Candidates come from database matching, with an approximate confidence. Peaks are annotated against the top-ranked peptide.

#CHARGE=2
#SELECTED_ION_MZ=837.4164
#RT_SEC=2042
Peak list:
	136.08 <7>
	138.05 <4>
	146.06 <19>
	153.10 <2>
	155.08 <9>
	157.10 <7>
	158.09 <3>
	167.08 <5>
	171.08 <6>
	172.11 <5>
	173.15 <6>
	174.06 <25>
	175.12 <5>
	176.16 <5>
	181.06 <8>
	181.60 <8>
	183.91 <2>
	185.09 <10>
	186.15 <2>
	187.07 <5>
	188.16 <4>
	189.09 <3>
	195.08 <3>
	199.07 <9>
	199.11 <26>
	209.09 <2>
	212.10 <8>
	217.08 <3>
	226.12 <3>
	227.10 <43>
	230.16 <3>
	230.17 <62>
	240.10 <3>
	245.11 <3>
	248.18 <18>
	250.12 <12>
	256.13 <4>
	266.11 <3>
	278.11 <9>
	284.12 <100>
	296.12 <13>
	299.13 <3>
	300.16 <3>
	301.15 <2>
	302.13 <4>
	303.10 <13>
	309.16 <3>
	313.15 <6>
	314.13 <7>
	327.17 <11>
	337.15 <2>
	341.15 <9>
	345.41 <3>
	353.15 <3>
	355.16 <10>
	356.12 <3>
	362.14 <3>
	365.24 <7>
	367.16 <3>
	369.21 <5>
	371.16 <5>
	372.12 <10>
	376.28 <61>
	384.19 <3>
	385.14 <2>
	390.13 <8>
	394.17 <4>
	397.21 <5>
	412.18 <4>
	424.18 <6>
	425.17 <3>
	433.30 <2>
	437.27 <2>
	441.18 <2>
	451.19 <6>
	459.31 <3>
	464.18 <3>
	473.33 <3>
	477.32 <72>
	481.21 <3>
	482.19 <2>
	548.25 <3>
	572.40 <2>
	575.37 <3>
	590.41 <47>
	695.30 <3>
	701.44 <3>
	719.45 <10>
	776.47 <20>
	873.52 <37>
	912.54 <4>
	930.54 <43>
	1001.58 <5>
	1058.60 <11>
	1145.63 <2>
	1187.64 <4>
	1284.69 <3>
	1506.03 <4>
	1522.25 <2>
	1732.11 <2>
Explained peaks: 376.28 -> y1, 477.32 -> y2, 590.41 -> y3, 719.45 -> y4, 776.47 -> y5, 873.52 -> y6, 930.54 -> y7, 1001.58 -> y8, 1058.60 -> y9, 1187.64 -> y10, 1284.69 -> y11, 174.06 -> b1, 303.10 -> b2, 390.13 -> b3, 459.31 -> y2-18, 572.40 -> y3-18, 701.44 -> y4-18, 912.54 -> y7-18, 372.12 -> b3-18, 146.06 -> a1, 362.14 -> a3, 155.08 -> int(GP), 157.10 -> int(SP-28), 167.08 -> int(SP-18), 185.09 -> int(SP), 187.07 -> int(EG), 189.09 -> int(ES-28), 199.07 -> int(ES-18), 199.11 -> int(PE-28), 209.09 -> int(PE-18), 212.10 -> int(GPG), 217.08 -> int(ES), 226.12 -> int(AGP), 227.10 -> int(PE), 266.11 -> int(PEG-18), 284.12 -> int(PEG), 296.12 -> int(ESP-18), 300.16 -> int(GEI), 314.13 -> int(ESP), 341.15 -> int(GPGE), 355.16 -> int(PEGA), 371.16 -> int(SPEG), 397.21 -> int(PGEI), 412.18 -> int(PEGAG), 230.17 -> whole tag
Sequences that fit:
1. (+42.01)-MESPEGAGPGEITK(+229.16) (prob. 0.99)
PTMs: acetylation on the N-terminus and a TMT 6/10/11-plex tag on K14
Theoretical neutral mass: 1672.8181 Da
Matched intensity: 76%
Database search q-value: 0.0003
Measured neutral mass: 1672.818 Da

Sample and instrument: Organism: Rattus norvegicus. The digesting enzyme was trypsin. Spectra from Orbitrap Fusion, fragmentation method HCD.